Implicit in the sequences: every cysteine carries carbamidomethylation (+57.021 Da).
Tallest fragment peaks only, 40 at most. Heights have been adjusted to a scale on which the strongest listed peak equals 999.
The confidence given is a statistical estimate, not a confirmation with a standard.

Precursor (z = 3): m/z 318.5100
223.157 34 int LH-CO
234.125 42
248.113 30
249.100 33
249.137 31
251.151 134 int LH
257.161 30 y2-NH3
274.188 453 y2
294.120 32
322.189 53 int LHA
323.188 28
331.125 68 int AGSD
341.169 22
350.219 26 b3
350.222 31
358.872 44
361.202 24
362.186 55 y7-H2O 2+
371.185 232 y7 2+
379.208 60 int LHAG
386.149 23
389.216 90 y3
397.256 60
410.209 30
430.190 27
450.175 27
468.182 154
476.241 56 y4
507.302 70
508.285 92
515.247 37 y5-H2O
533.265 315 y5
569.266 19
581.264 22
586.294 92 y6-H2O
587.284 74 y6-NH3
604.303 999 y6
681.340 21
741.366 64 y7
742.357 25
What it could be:
  VLHAGSDVR (confidence 99%)
Modified residues: none | Monoisotopic mass: 952.5090 Da | Precursor error: -0.9 ppm | Bond coverage: 6 of 8 | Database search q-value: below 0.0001 | Order not fixed by the main ion series: V1-L2, V8-R9

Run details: The sample derives from Flavobacterium sp. F52. Experimental condition: material: whole cells; medium: minimal A medium with glucose. enzyme=trypsin. Data were collected on Orbitrap Fusion.